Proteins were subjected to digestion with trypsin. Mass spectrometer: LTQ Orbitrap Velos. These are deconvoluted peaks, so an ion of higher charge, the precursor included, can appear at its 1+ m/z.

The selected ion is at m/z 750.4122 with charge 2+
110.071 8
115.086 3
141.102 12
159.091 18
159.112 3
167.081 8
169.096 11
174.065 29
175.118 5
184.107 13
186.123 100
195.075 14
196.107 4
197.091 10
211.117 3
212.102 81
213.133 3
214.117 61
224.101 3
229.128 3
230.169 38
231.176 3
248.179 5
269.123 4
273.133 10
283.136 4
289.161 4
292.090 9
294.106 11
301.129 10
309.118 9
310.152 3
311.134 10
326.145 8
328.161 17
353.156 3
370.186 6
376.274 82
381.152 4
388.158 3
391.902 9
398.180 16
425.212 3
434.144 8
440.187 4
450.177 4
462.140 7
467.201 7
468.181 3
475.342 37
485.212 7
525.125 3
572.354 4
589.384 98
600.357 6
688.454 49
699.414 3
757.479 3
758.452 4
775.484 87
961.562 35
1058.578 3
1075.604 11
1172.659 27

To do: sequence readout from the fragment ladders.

The precursor m/z of 750.4122 at charge 2+ translates to a neutral mass of 1498.810 Da.

Stepping through the y ions from the C-terminus, beginning from water plus a proton (19.018):
y1 376.274: +357.256 = K(+229.16)
y2 475.342: +99.068 = V
y3 589.384: +114.042 = N
y4 688.454: +99.070 = V
y5 775.484: +87.030 = S
y6 961.562: +186.078 = W
y7 1075.604: +114.042 = N
y8 1172.659: +97.055 = P
Difference between MH+ and the last y ion: 327.16 = an unread stretch

Take a proton (1.007) as the start and read the b series from the N-terminus:
b2 214.117: +213.110 = a mass that would fit G + R, or N + V
b3 328.161: +114.044 = N
b4 425.212: +97.051 = P

From these steps alone: [gap 213.110]NPNWSVNVK[+229.1629].

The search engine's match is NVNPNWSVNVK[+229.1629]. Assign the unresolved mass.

The gap of 213.110 is NV, calculated 213.111.
The peptide's calculated mass is 1498.810 Da.

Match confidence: near certain, 99%
Interpreted peaks: 159.091: immonium W, 184.107: int. NP-CO, 186.123: a2, 196.107: b2-H2O, 197.091: b2-NH3, 212.102: int. NP, 214.117: b2, 230.169: whole tag, 273.133: int. NW-CO, 301.129: int. NW, 310.152: b3-H2O, 311.134: b3-NH3, 326.145: int. NPN, 328.161: b3, 376.274: y1, 388.158: int. NWS, 398.180: int. PNW, 425.212: b4, 475.342: y2, 485.212: int. PNWS, 572.354: y3-NH3, 589.384: y3, 688.454: y4, 757.479: y5-H2O, 758.452: y5-NH3, 775.484: y5, 961.562: y6, 1058.578: y7-NH3, 1075.604: y7, 1172.659: y8